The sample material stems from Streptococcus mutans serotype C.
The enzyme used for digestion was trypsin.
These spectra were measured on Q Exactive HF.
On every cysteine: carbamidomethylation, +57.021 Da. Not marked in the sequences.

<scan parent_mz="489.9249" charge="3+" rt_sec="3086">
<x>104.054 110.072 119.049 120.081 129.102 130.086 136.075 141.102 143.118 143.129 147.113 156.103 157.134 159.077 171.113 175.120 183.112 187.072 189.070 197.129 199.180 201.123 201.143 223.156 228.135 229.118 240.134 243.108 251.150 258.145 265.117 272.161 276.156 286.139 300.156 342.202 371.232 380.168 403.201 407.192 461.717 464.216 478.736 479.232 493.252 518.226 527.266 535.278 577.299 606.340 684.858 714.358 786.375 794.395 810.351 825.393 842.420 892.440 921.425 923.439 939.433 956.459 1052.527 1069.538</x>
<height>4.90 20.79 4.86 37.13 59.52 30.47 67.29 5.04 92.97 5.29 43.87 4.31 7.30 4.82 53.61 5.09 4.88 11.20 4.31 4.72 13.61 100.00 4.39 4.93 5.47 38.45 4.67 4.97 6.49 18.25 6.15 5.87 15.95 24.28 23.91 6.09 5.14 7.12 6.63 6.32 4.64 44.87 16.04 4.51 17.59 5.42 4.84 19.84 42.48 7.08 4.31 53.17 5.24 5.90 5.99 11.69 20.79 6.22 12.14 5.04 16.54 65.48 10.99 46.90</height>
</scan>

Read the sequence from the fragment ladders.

With m/z 489.9249 and charge 3+, the precursor has a neutral mass of 1466.753 Da.

y ions read from the C-terminal end; the starting point is water plus a proton (19.018):
y1 147.113: +128.095 = K
y2 276.156: +129.043 = E
y3 407.192: +131.036 = M
y4 464.216: +57.024 = G
y5 577.299: +113.083 = L/I
y6 714.358: +137.059 = H
y7 842.420: +128.062 = Q
y8 956.459: +114.039 = N
y9 1069.538: +113.079 = L/I
Gap between the last y ion and the whole peptide (MH+): 398.22 = a gap (residues unknown)

b series, read from the N-terminus, beginning at a proton (1.007):
b2 171.113: +170.106 = a gap that may be A + V, or G + L/I (this step gives no order)
b3 286.139: +115.026 = D

The complement of y 1069.538 lies 113.09 from b 286.139: L/I

The steps fix (170.106 Da)DLLNQHLGMEK, where a mass stands for residues that they leave open. Any L could be I.

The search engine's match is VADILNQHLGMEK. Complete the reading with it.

The gap of 170.106 is VA, calculated 170.106.
Whole peptide: calculated 1466.755 Da, measured 1466.753.

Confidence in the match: 99%
Peak labels:
104.054 → imm M
110.072 → imm H
129.102 → y1-H2O
130.086 → y1-NH3
143.118 → a2
147.113 → y1
159.077 → int AD-CO
171.113 → b2
187.072 → int AD
189.070 → int GM
201.123 → int DI-CO
223.156 → int HL-CO
228.135 → int LN
229.118 → int DI
243.108 → int NQ
251.150 → int HL
258.145 → a3
276.156 → y2
286.139 → b3
300.156 → int ADI
342.202 → int DIL
380.168 → int NQH
407.192 → y3
464.216 → y4
478.736 → y8²⁺
493.252 → int LNQH
535.278 → y9²⁺
577.299 → y5
684.858 → y12²⁺
714.358 → y6
825.393 → y7-NH3
842.420 → y7
939.433 → y8-NH3
956.459 → y8
1052.527 → y9-NH3
1069.538 → y9